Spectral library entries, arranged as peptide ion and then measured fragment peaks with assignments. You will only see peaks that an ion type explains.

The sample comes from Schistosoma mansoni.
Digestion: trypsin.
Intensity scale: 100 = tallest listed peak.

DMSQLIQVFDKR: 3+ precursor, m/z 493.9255
104.053 | 7 "immonium M"
120.081 | 58 "immonium F"
175.119 | 62 "y1"
219.080 | 68 "a2"
247.075 | 7 "b2"
303.214 | 100 "y2"
329.183 | 13 "int. SQL"
355.234 | 10 "int. QLI"
565.310 | 17 "y4"
664.380 | 20 "y5"
775.412 | 21 "y6-NH3"
792.433 | 51 "y6"
905.521 | 51 "y7"
1018.608 | 45 "y8"
Match probability: 0.99